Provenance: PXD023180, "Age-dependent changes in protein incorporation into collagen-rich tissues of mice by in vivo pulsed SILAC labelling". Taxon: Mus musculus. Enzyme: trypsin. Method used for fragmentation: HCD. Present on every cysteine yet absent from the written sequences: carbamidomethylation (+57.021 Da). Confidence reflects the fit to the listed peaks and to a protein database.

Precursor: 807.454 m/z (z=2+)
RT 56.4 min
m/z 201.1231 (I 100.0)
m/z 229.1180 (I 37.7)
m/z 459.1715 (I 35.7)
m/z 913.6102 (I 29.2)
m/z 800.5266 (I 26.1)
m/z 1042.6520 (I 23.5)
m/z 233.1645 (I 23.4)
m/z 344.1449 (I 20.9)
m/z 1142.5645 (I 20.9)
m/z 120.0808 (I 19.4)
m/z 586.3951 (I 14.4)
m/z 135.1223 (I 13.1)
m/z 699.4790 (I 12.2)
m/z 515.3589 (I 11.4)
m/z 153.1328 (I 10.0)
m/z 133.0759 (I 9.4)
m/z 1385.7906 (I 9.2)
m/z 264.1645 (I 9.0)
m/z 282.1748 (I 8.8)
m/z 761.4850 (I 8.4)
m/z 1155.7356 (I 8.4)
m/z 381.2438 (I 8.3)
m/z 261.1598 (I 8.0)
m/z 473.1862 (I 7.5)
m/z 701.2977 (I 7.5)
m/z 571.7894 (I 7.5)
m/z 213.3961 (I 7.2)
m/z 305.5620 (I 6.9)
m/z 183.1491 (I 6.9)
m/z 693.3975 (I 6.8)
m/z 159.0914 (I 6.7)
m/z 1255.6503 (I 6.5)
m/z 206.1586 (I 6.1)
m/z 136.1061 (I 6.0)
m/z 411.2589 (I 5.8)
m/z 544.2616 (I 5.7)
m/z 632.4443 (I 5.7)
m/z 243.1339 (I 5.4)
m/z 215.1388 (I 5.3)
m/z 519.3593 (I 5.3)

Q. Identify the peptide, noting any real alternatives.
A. DIDDLELTLAK[+6.0201]VEK[+6.0201]
Estimated probability: 99%

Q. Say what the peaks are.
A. 135.1223 (y1-H2O), 136.1061 (y1-NH3), 153.1328 (y1), 201.1231 (a2), 206.1586 (internal AK[+6.0201]), 215.1388 (internal LT), 229.1180 (b2), 243.1339 (internal LE), 264.1645 (y2-H2O), 282.1748 (y2), 344.1449 (b3), 381.2438 (y3), 459.1715 (b4), 473.1862 (internal DDLE), 515.3589 (y4), 586.3951 (y5), 693.3975 (y12^2+), 699.4790 (y6), 701.2977 (b6), 800.5266 (y7), 913.6102 (y8), 1042.6520 (y9), 1155.7356 (y10), 1385.7906 (y12)

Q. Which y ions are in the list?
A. y1, y2, y3, y4, y5, y6, y7, y8, y9, y10 and y12.

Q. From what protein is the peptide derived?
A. Myosin-2 (Myh2, G3UW82), residues 960 to 973; it is shared, with other genes numbering 6.